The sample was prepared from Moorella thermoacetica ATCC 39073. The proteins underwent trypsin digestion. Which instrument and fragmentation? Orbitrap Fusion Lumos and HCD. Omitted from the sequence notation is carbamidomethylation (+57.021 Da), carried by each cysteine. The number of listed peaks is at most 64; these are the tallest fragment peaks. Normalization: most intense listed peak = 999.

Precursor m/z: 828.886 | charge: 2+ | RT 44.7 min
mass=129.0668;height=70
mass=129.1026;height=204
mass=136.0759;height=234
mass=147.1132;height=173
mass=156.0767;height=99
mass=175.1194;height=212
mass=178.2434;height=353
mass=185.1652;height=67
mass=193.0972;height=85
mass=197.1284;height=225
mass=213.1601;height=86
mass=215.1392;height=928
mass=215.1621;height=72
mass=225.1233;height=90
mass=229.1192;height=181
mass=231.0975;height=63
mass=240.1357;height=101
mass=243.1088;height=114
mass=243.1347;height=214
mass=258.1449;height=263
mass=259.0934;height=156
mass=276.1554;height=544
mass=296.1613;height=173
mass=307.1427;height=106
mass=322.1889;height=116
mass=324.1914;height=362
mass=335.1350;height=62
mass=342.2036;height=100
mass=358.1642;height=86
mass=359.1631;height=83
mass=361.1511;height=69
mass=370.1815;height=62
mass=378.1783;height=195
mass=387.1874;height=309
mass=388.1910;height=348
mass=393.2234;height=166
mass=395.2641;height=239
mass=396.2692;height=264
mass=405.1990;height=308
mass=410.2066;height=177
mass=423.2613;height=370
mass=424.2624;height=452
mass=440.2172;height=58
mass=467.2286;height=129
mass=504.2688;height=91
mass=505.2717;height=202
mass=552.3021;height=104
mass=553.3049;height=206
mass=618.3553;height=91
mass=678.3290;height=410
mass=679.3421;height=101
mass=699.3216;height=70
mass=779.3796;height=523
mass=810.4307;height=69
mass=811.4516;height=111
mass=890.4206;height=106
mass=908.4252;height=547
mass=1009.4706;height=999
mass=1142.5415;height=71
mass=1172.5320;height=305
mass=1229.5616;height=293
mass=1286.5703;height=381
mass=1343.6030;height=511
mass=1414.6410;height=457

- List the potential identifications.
  EIAGGGYTETGNNAFR - almost certain, 99%

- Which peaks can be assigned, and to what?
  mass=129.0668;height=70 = internal AG
mass=129.1026;height=204 = unknown
mass=136.0759;height=234 = immonium Y
mass=147.1132;height=173 = unknown
mass=156.0767;height=99 = unknown
mass=175.1194;height=212 = y_1+
mass=178.2434;height=353 = unknown
mass=185.1652;height=67 = unknown
mass=193.0972;height=85 = unknown
mass=197.1284;height=225 = unknown
mass=213.1601;height=86 = unknown
mass=215.1392;height=928 = a_2+
mass=215.1621;height=72 = unknown
mass=225.1233;height=90 = b_2-H2O+
mass=229.1192;height=181 = unknown
mass=231.0975;height=63 = internal TE
mass=240.1357;height=101 = unknown
mass=243.1088;height=114 = internal AGGG
mass=243.1347;height=214 = b_2+
mass=258.1449;height=263 = unknown
mass=259.0934;height=156 = unknown
mass=276.1554;height=544 = unknown
mass=296.1613;height=173 = b_3-H2O+
mass=307.1427;height=106 = unknown
mass=322.1889;height=116 = y_2+
mass=324.1914;height=362 = unknown
mass=335.1350;height=62 = internal GGGY
mass=342.2036;height=100 = unknown
mass=358.1642;height=86 = unknown
mass=359.1631;height=83 = unknown
mass=361.1511;height=69 = unknown
mass=370.1815;height=62 = unknown
mass=378.1783;height=195 = unknown
mass=387.1874;height=309 = unknown
mass=388.1910;height=348 = unknown
mass=393.2234;height=166 = y_3+
mass=395.2641;height=239 = unknown
mass=396.2692;height=264 = unknown
mass=405.1990;height=308 = unknown
mass=410.2066;height=177 = b_5-H2O+
mass=423.2613;height=370 = unknown
mass=424.2624;height=452 = unknown
mass=440.2172;height=58 = unknown
mass=467.2286;height=129 = b_6-H2O+
mass=504.2688;height=91 = unknown
mass=505.2717;height=202 = unknown
mass=552.3021;height=104 = unknown
mass=553.3049;height=206 = unknown
mass=618.3553;height=91 = unknown
mass=678.3290;height=410 = y_6+
mass=679.3421;height=101 = unknown
mass=699.3216;height=70 = unknown
mass=779.3796;height=523 = y_7+
mass=810.4307;height=69 = unknown
mass=811.4516;height=111 = unknown
mass=890.4206;height=106 = y_8-H2O+
mass=908.4252;height=547 = y_8+
mass=1009.4706;height=999 = y_9+
mass=1142.5415;height=71 = unknown
mass=1172.5320;height=305 = y_10+
mass=1229.5616;height=293 = y_11+
mass=1286.5703;height=381 = y_12+
mass=1343.6030;height=511 = y_13+
mass=1414.6410;height=457 = y_14+

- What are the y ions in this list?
  y1, y2, y3, y6, y7, y8, y9, y10, y11, y12, y13 and y14.